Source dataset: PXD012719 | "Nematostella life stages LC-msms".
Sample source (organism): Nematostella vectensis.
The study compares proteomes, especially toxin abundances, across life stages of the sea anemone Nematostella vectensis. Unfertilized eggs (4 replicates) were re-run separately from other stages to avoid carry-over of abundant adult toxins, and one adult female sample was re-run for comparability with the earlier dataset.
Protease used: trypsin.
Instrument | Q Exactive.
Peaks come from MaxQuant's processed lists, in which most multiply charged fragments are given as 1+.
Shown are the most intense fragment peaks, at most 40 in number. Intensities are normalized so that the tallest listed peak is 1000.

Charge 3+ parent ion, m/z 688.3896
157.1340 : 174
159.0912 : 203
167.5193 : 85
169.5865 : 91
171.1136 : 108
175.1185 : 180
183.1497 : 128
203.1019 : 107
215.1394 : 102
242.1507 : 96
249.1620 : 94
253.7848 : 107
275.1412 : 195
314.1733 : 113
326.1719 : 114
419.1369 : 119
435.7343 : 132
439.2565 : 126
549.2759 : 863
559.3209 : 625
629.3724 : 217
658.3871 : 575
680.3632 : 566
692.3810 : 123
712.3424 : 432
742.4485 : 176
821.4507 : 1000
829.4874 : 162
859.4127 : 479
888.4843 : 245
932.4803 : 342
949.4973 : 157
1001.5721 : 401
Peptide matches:
* KYPIDLTGLLQYVGNQLK (90%)
PTMs: none
Monoisotopic mass: 2062.1463 Da
Error: +0.3 ppm
Explained intensity: 47%
Backbone bonds with an ion: 5 of 17
Precursor neutral mass: 2062.147 Da
Order not shown by the fragments: K1-G8, L10-Q11, G14-K18
Identified fragments:
821.45	y7
559.32	y5
658.39	y6
1001.57	b9
932.48	y8-NH3
888.48	b8
275.14	b2-NH3
435.73	b8-H2O++
439.26	internal PIDL
326.17	internal PID
171.11	internal GL
215.14	internal LT
242.15	internal LQ